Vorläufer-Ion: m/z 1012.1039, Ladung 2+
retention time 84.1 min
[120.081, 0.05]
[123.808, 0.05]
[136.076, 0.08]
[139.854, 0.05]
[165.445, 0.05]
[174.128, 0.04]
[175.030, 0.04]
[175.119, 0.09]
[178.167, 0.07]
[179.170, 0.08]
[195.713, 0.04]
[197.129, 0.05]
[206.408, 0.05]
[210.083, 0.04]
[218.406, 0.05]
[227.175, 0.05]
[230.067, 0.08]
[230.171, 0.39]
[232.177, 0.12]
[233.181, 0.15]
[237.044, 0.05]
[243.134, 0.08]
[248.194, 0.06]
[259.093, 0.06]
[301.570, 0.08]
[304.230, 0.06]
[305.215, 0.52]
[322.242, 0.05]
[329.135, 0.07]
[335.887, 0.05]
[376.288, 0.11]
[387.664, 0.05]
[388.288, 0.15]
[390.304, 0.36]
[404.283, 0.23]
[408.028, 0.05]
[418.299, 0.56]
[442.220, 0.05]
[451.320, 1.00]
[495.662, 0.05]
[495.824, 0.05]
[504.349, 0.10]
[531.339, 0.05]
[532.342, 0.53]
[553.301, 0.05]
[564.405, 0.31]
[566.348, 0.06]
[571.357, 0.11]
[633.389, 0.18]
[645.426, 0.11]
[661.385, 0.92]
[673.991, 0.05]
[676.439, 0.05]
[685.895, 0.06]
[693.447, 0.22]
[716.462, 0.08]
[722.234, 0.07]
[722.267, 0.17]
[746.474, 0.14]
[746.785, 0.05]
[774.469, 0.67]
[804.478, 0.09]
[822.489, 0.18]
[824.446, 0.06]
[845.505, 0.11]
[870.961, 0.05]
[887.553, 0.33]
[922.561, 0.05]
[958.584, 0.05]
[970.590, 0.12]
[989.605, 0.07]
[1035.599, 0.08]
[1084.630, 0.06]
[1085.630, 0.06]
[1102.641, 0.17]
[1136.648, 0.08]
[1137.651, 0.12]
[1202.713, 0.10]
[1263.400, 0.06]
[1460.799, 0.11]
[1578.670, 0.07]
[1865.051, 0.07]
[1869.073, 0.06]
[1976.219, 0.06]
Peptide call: (+304.21)-LNELLTNVEELK(+304.21)
Conf.: very high, 99%
PTMs: a TMTpro tag on the N-terminus and a TMTpro tag on K12 | Chemical formula: C78[13C]14H157N17[15N]4O28 | Calculated monoisotopic mass: 2022.1858 Da | Precursor error: +3.7 ppm | Share of listed intensity explained: 60% | Backbone bonds with an ion: 11 of 11 | Protein match: Regulator of microtubule dynamics protein 2 (Rmdn2, Q498D5) | Position in protein: 79-90 | Precursor neutral mass: 2022.193 Da | Residues the ladder does not order: none
Assigned peaks:
451.32,y1
661.39,b3
774.47,b4
418.30,b1
532.34,b2
305.22,tag ion
390.30,a1
887.55,b5
564.41,y2
693.45,y3
633.39,a3
822.49,y4
1102.64,b7
746.47,a4
970.59,b6-H2O
504.35,a2
804.48,y4-H2O
1035.60,y6
1136.65,y7
243.13,int. EL
1085.63,b7-H2O isotope
259.09,int. EE
1084.63,b7-H2O
227.18,int. LL

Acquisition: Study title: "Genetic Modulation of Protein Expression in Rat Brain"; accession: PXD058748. The material is from Rattus norvegicus. Sample conditions: material: whole brain. Digestion enzyme: trypsin. Fragmentation: HCD; instrument: Orbitrap Fusion.